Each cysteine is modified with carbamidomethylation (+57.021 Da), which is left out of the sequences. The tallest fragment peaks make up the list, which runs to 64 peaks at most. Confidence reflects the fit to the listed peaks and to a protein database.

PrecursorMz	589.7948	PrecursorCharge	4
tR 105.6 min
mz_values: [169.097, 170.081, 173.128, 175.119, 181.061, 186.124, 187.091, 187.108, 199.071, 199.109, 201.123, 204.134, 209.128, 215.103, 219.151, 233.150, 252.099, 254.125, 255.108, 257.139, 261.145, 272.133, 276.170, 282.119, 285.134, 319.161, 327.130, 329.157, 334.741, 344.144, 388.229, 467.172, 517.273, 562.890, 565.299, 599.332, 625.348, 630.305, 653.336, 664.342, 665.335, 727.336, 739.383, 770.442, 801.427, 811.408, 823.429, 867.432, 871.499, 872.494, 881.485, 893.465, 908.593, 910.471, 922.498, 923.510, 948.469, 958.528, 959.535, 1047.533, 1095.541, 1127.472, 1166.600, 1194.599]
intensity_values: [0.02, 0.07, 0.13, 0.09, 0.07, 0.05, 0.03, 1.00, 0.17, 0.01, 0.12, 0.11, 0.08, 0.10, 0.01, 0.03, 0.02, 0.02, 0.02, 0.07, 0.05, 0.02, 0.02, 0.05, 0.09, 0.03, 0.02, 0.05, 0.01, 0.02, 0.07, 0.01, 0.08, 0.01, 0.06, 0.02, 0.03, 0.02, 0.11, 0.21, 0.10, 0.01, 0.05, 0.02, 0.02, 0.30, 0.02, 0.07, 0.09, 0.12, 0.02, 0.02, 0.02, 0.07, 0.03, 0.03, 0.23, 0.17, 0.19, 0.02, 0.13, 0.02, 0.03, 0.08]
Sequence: N(+0.98)VGDRPVQIGSHFHFFEVNR (highly likely, 95%)
Chemical formula: C106H154N32O30
Precursor mass error: -0.3 ppm
Share of listed intensity explained: 50%
Bond coverage: 10 of 19
Measured neutral mass: 2355.150 Da
Order not shown by the fragments: N1-V2, G3-R5, P6-Q8, I9-H12, V18-N19
Explained peaks: 175.119 is y_1, 187.108 is a_2, 215.103 is b_2, 257.139 is internal HF-CO, 272.133 is b_5 2+, 282.119 is internal GSH, 285.134 is internal HF, 329.157 is internal GDR, 388.229 is y_3, 517.273 is y_4, 664.342 is y_5, 811.408 is y_6, 867.432 is b_8, 948.469 is y_7, 1095.541 is y_8

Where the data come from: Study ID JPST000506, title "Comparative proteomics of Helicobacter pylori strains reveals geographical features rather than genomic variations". Experimental condition: organism: Helicobacter pylori. The protein sample was treated with trypsin for digestion.